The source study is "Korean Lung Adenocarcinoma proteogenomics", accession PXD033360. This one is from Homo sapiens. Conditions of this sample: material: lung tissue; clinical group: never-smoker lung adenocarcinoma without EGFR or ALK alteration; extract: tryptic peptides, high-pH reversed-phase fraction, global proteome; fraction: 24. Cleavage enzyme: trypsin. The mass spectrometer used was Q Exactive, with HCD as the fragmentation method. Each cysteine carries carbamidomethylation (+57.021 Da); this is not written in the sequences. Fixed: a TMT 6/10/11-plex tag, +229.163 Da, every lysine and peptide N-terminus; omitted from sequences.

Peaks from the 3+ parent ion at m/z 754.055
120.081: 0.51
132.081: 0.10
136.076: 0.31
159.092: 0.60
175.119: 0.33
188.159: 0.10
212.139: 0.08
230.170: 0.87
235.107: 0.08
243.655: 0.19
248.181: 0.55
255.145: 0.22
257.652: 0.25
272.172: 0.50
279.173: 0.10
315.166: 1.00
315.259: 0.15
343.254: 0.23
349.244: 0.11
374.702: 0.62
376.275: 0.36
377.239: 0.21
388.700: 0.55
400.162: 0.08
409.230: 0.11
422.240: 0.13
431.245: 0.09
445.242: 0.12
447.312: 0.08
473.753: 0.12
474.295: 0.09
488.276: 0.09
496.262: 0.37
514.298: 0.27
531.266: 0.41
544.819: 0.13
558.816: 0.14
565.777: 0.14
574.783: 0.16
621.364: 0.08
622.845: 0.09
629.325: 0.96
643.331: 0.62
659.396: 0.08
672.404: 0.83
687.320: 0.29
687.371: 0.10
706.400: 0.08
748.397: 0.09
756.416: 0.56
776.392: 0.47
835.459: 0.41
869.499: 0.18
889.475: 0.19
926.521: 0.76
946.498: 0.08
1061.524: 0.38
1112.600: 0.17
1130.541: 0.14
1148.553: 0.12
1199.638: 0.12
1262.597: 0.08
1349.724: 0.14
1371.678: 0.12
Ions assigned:
175.12	y_1+ +R
272.17	y_2+ +P
409.23	y_3+ +H
496.26	y_4+ +S
643.33	y_5+ +F
756.42	y_6+ +L
869.50	y_7+ +I
926.52	y_8+ +G
1112.60	y_9+ +W
1199.64	y_10+ +S
1371.68	y_12+ +GD
377.24	b_1+ +F
514.30	b_2+ +H
257.65	b_2++
629.33	b_3+ +D
315.17	b_3++
776.39	b_4+ +F
388.70	b_4++
889.48	b_5+ +L
445.24	b_5++
946.50	b_6+ +G
473.75	b_6++
1061.52	b_7+ +D
531.27	b_7++
1148.55	b_8+ +S
574.78	b_8++
255.15	y_2-NH3+
1130.54	b_8-H2O+
565.78	b_8-H2O++
349.24	a_1+
748.40	a_4+
235.11	int(FS)
400.16	int(HDF)
120.08	F immonium
159.09	W immonium
230.17	tag ion
Possible sequences:
- FHDFLGDSWGILFSHPR (99%)
PTMs: only the fixed ones
Elemental formula: C105[13C]4H151N26[15N]O26
Calculated monoisotopic mass: 2259.1428 Da
Intensity explained: 68%
Bond coverage: 16 of 16
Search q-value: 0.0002
From protein: Peroxiredoxin-6 (PRDX6, P30041)
Residues: 25-41
Taxon: Homo sapiens
Measured neutral mass: 2259.143 Da